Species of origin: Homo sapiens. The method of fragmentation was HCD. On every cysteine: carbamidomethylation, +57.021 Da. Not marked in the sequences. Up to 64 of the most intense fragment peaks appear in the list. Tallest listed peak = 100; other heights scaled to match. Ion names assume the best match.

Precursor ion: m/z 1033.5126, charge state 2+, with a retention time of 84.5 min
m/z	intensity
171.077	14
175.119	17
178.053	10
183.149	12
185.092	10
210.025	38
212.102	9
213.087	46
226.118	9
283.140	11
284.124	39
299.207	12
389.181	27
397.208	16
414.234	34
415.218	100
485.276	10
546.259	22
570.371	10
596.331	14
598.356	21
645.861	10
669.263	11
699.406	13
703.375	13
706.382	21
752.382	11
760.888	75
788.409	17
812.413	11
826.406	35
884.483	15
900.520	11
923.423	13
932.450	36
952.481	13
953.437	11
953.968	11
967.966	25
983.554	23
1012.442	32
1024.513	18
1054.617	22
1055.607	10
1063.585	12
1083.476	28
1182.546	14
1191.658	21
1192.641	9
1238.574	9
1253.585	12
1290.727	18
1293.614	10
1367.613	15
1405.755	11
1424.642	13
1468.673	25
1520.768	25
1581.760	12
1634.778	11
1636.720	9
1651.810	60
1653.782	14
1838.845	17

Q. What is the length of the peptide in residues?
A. 20 residues long.

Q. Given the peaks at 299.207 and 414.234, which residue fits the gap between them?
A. The spacing comes out at 115.027. That corresponds to aspartate (D), residue mass 115.027.

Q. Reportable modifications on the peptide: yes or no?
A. Yes, the peptide bears deamidation on N18.

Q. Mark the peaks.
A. 415.218 y4+, 546.259 y5+, 1012.442 y9+, 1083.476 y10+, 1182.546 y11+, 1253.585 y12+, 1367.613 y13+, 1468.673 y14+, 1581.760 y15+, 1838.845 y18+, 299.207 b3+, 414.234 b4+, 485.276 b5+, 598.356 b6+, 699.406 b7+, 884.483 b9+, 983.554 b10+, 1191.658 b12+, 596.331 b12++, 1290.727 b13+, 645.861 b13++, 1405.755 b14+, 703.375 b14++, 1520.768 b15+, 760.888 b15++, 1651.810 b16+, 826.406 b16++, 932.450 b18++, 967.966 b19++, 397.208 b4-NH3+, 752.382 b15-NH3++, 1634.778 b16-NH3+, 1024.513 parent-H2O++, 185.092 internal PN[Deamidated]-CO, 213.087 internal PN[Deamidated], 284.124 internal PN[Deamidated]A

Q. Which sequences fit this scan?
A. KVADALTNAVAHVDDMPN[Deamidated]AL [99%]

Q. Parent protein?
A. Hemoglobin subunit alpha (HBA1, P69905), residues 62 to 81.